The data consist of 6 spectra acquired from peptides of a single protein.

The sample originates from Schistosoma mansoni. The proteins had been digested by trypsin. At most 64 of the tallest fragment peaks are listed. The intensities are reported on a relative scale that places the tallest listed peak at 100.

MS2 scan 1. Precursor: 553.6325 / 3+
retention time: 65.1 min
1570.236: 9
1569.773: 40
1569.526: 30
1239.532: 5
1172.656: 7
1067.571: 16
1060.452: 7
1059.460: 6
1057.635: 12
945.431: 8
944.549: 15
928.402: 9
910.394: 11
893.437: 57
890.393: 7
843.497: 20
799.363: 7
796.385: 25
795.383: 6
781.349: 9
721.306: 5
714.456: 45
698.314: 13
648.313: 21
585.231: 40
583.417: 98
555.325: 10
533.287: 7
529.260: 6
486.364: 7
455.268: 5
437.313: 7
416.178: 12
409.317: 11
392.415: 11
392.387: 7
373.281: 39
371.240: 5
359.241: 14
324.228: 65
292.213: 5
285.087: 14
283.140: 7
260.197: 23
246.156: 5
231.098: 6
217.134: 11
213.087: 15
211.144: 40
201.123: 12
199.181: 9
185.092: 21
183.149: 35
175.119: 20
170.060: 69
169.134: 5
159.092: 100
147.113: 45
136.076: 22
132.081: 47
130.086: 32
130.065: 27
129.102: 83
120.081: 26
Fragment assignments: 147.113 y(1)+; 260.197 y(2)+; 373.281 y(3)+; 486.364 y(4)+; 583.417 y(5)+; 292.213 y(5)++; 714.456 y(6)+; 843.497 y(7)+; 944.549 y(8)+; 1057.635 y(9)+; 1172.656 y(10)+; 945.431 b(8)+; 129.102 y(1)-H2O+; 130.086 y(1)-NH3+; 585.231 b(5)-NH3+; 698.314 b(6)-NH3+; 799.363 b(7)-NH3+; 928.402 b(8)-NH3+; 324.228 internal PIL; 416.178 internal DGKD; 437.313 internal PILI; 455.268 internal MPIL; 159.092 imm(W)
First choice: WDGKDLTEMPILIK
Probability correct: 0.99
Lower-ranked matches: none close

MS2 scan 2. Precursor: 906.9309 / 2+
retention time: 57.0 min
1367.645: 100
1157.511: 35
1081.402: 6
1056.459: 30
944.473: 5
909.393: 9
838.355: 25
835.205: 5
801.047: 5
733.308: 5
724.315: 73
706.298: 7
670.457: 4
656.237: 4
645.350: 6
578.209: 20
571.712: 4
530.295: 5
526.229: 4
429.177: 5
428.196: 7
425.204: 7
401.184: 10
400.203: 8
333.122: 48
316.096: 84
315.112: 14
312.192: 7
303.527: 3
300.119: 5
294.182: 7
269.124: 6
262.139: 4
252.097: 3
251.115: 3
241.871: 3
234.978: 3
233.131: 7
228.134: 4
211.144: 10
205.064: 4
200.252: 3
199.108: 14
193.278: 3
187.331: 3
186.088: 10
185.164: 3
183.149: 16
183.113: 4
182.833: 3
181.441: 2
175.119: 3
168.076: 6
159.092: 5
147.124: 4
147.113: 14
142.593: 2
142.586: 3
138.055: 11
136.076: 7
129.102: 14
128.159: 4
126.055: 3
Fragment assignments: 147.113 y(1)+; 262.139 y(2)+; 425.204 y(3)+; 724.315 y(6)+; 838.355 y(7)+; 909.393 y(8)+; 1056.459 y(9)+; 1157.511 y(10)+; 1367.645 y(12)+; 186.088 b(2)+; 333.122 b(3)+; 129.102 y(1)-H2O+; 706.298 y(6)-H2O+; 168.076 b(2)-H2O+; 269.124 b(3)-CH4SO+; 315.112 b(3)-H2O+; 316.096 b(3)-NH3+; 428.196 b(4)-H2O+; 429.177 b(4)-NH3+; 526.229 b(5)-NH3+; 183.149 internal LP-CO; 205.064 internal GM[Oxidation]; 211.144 internal LP; 294.182 internal PLT-H2O; 300.119 internal PSD; 312.192 internal PLT; 530.295 internal PLTFA; 578.209 internal PSDYD; 136.076 imm(Y)
First choice: QGM[Oxidation]LPLTFANPSDYDK
Probability correct: 0.99
Lower-ranked matches: none close

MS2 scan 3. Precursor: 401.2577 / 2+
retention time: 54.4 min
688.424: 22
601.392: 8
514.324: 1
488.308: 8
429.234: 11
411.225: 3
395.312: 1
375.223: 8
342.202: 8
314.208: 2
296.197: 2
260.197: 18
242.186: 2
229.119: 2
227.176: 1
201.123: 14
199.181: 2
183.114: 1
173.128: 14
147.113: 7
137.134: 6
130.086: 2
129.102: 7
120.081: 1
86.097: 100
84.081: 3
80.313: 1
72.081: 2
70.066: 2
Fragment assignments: 147.113 y(1)+; 260.197 y(2)+; 375.223 y(3)+; 488.308 y(4)+; 601.392 y(5)+; 688.424 y(6)+; 201.123 b(2)+; 314.208 b(3)+; 129.102 y(1)-H2O+; 130.086 y(1)-NH3+; 242.186 y(2)-H2O+; 183.114 b(2)-H2O+; 296.197 b(3)-H2O+; 173.128 a(2)+; 199.181 internal LL-CO; 227.176 internal LL; 229.119 internal LD; 342.202 internal LLD; 429.234 internal SLLD; 84.081 imm(K-NH3); 86.097 imm(L/I)
First choice: ISLLDLK
Probability correct: 0.99
Lower-ranked matches: none close

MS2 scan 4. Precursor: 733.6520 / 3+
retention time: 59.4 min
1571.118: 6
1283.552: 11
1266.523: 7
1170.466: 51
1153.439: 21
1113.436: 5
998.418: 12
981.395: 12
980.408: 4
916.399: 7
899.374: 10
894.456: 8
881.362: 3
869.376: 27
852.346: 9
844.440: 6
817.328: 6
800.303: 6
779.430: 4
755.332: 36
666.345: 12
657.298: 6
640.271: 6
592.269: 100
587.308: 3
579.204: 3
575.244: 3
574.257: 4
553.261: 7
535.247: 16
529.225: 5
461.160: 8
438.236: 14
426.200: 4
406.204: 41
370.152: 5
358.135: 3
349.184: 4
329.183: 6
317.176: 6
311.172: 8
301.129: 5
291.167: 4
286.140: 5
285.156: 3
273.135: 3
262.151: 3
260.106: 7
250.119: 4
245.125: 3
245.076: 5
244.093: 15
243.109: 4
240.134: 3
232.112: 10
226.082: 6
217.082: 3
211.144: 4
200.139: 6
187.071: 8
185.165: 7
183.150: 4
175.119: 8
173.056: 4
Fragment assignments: 175.119 y(1)+; 262.151 y(2)+; 349.184 y(3)+; 406.204 y(4)+; 535.247 y(5)+; 592.269 y(6)+; 755.332 y(7)+; 869.376 y(8)+; 998.418 y(9)+; 1113.436 y(10)+; 1170.466 y(11)+; 1283.552 y(12)+; 187.071 b(2)+; 244.093 b(3)+; 657.298 b(6)+; 817.328 b(7)+; 916.399 b(8)+; 245.125 y(2)-NH3+; 574.257 y(6)-H2O+; 575.244 y(6)-NH3+; 852.346 y(8)-NH3+; 980.408 y(9)-H2O+; 981.395 y(9)-NH3+; 1153.439 y(11)-NH3+; 1266.523 y(12)-NH3+; 226.082 b(3)-H2O+; 640.271 b(6)-NH3+; 800.303 b(7)-NH3+; 899.374 b(8)-NH3+; 173.056 internal DG; 217.082 internal DE-CO; 232.112 internal C[Carbamidomethyl]V-CO; 245.076 internal DE; 260.106 internal C[Carbamidomethyl]V; 273.135 internal NW-CO; 285.156 internal GIN; 286.140 internal DGI; 301.129 internal NW; 461.160 internal NWC[Carbamidomethyl]
First choice: ADGINWC[Carbamidomethyl]VIGDENYGEGSSR
Probability correct: 0.99
Lower-ranked matches: none close

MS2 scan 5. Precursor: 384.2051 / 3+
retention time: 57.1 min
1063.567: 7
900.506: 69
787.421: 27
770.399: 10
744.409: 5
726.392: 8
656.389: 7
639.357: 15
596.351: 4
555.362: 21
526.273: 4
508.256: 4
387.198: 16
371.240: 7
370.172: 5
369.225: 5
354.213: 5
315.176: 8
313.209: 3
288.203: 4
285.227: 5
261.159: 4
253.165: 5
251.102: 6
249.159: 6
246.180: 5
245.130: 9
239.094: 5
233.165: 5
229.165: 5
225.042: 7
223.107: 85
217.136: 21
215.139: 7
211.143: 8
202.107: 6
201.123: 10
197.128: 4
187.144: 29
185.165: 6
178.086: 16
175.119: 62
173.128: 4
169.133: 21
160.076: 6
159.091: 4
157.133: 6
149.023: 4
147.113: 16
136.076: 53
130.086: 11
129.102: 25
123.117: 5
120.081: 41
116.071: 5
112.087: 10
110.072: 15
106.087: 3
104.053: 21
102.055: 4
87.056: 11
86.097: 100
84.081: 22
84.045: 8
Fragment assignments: 175.119 y(1)+; 387.198 y(3)+; 656.389 y(5)+; 787.421 y(6)+; 900.506 y(7)+; 1063.567 y(8)+; 251.102 b(2)+; 370.172 y(3)-NH3+; 526.273 y(4)-NH3+; 639.357 y(5)-NH3+; 770.399 y(6)-NH3+; 223.107 a(2)+; 217.136 internal LM-CO; 245.130 internal LM; 86.097 imm(L/I); 104.053 imm(M); 112.087 imm(R-NH3); 136.076 imm(Y)
First choice: SYLMLRPDR
Probability correct: 0.99
Lower-ranked matches: none close

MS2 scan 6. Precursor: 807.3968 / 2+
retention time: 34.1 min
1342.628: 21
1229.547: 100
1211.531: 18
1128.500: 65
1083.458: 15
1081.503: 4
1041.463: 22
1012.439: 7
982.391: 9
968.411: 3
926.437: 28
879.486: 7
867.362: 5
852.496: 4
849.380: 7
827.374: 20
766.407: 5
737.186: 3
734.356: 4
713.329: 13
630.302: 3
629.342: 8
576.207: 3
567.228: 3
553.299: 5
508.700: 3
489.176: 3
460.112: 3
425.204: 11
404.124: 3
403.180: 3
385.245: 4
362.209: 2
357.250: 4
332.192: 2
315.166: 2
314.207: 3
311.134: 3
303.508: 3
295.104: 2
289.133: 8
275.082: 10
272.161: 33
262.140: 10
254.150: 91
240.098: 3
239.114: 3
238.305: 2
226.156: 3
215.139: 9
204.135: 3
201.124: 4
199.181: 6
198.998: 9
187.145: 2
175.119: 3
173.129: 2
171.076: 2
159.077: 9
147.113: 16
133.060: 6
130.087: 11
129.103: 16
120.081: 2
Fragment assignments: 147.113 y(1)+; 262.140 y(2)+; 425.204 y(3)+; 553.299 y(4)+; 713.329 y(5)+; 827.374 y(6)+; 926.437 y(7)+; 1041.463 y(8)+; 1128.500 y(9)+; 1229.547 y(10)+; 1342.628 y(11)+; 159.077 b(2)+; 272.161 b(3)+; 385.245 b(4)+; 129.103 y(1)-H2O+; 130.087 y(1)-NH3+; 1211.531 y(10)-H2O+; 254.150 b(3)-H2O+; 357.250 a(4)+; 173.129 internal SL-CO; 187.145 internal LT-CO; 201.124 internal SL; 215.139 internal LT; 275.082 internal NC[Carbamidomethyl]; 289.133 internal C[Carbamidomethyl]K; 314.207 internal SLL; 403.180 internal TSDV; 489.176 internal DVNC[Carbamidomethyl]; 567.228 internal C[Carbamidomethyl]KYD
First choice: ASLLTSDVNC[Carbamidomethyl]KYDK
Probability correct: 0.99
Lower-ranked matches: none close
Looks chimeric with: DC[Carbamidomethyl]QQAYDEC[Carbamidomethyl]LQGK, charge 2, m/z 807.83; its peaks: 204.135 y(2)+; 332.192 y(3)+; 404.124 b(3)+; 734.356 y(6)+; 849.380 y(7)+; 1012.439 y(8)+

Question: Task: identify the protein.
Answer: Aconitate hydratase, mitochondrial (A0A3Q0KGR3).

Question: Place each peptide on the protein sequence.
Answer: SYLMLRPDR (80-88), ASLLTSDVNCKYDK (317-330), WDGKDLTEMPILIK (568-581), ADGINWCVIGDENYGEGSSR (646-665), QGMLPLTFANPSDYDK (696-711), ISLLDLK (718-724).

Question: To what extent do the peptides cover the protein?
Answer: 10% coverage, from 80 of 777 residues.